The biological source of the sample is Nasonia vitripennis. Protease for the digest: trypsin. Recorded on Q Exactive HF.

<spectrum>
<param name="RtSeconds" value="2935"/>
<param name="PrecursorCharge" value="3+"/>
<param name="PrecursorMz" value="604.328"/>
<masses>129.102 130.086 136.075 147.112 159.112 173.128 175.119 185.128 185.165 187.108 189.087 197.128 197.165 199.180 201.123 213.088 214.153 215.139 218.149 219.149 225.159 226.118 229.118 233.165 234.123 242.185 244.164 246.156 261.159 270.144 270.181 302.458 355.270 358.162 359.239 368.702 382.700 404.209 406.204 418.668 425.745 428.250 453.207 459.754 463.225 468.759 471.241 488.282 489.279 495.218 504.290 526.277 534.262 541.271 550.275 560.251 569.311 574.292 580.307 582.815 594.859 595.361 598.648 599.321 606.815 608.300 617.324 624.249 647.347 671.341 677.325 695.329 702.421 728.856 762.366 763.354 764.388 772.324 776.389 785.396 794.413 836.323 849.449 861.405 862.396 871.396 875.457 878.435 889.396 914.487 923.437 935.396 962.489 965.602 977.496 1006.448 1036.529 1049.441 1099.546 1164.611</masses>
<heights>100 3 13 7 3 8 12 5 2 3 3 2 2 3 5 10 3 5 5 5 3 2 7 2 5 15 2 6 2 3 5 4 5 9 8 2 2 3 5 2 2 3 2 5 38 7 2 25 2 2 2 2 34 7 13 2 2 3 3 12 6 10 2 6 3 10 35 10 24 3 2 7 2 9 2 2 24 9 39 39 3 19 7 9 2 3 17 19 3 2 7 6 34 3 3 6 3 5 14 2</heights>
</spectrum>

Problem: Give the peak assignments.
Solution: y15++ = 785.396; y8+ = 776.389; y5+ = 463.225; y10+ = 962.489; y6+ = 534.262; y7+ = 647.347; y9+ = 875.457; b2+ = 242.185; y11+ = 1099.546; y11++ = 550.275; y1+ = 175.119; b10++ = 582.815; y14++ = 728.856; internal LDE = 358.162; internal LD = 229.118; y16++ = 849.449; b8++ = 468.759; y11-H2O++ = 541.271; y4+ = 406.204; internal LD-CO = 201.123; b8-H2O++ = 459.754; internal LA = 185.128; b3+ = 355.270; b2-NH3+ = 225.159; y13++ = 671.341; internal SV-CO = 159.112; internal SV = 187.108; y12++ = 606.815; internal DEIH = 495.218; internal HSVE = 453.207; internal LDEI = 471.241; prec-NH3+++ = 598.648

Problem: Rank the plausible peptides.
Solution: LKLDEIHSVELAGGSSR, 99%
Likely also present: KM[+15.9949]NM[+15.9949]SPDVNFEELAR/3 at m/z 604.95, with y2+ = 246.156; y3+ = 359.239; y4+ = 488.282; y5+ = 617.324; b5+ = 624.249; y6+ = 764.388; b7+ = 836.323; y7+ = 878.435; b8+ = 935.396; b9+ = 1049.441